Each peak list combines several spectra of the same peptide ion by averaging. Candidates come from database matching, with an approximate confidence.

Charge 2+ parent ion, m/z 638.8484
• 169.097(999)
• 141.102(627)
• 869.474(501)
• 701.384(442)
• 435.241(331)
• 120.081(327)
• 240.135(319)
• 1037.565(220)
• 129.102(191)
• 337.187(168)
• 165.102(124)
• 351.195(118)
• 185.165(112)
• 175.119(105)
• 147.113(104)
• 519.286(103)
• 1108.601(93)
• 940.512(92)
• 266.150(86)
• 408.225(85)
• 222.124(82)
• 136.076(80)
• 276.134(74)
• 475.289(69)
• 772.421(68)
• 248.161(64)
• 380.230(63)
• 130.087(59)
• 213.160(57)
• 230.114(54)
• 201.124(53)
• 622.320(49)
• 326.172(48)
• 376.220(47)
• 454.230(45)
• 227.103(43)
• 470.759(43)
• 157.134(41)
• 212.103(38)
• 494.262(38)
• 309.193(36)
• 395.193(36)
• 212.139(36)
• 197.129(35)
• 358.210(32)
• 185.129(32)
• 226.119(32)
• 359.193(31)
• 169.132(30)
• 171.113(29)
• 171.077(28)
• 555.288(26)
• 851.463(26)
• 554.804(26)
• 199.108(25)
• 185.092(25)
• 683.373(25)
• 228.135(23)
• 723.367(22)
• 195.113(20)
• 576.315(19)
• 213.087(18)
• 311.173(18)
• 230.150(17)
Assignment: APAPAPAPEVQTK
ID confidence: high
Modified residues: none
Molecular formula: C57H93N15O18
Calculated mass: 1275.6823 Da
Backbone bonds with an ion: 10 of 12
From protein: Outer membrane protein A (ompA, P0A910)
Residues: 201-213
Order taken from the database: A1-P2, P8-E9
Annotated peaks: 129.102 y1-H2O; 130.087 y1-NH3; 141.102 a2; 147.113 y1; 169.097 b2; 199.108 PE-CO internal; 212.103 QT-H2O internal; 212.139 a3; 222.124 b3-H2O; 227.103 PE internal; 228.135 VQ internal; 230.114 QT internal; 230.150 y2-H2O; 240.135 b3; 248.161 y2; 266.150 PAP internal; 309.193 a4; 326.172 PEV internal; 337.187 b4; 351.195 y6++; 358.210 y3-H2O; 359.193 y3-NH3; 376.220 y3; 380.230 a5; 395.193 PAPE internal; 408.225 b5; 435.241 y8++; 454.230 PEVQ internal; 470.759 y9++; 475.289 y4; 494.262 PAPEV internal; 519.286 y10++; 554.804 y11++; 576.315 b7; 622.320 PAPEVQ internal; 683.373 y6-H2O; 701.384 y6; 772.421 y7; 851.463 y8-H2O; 869.474 y8; 940.512 y9; 1037.565 y10; 1108.601 y11

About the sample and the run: Taxon: Escherichia coli. The experiment used HCD for fragmentation.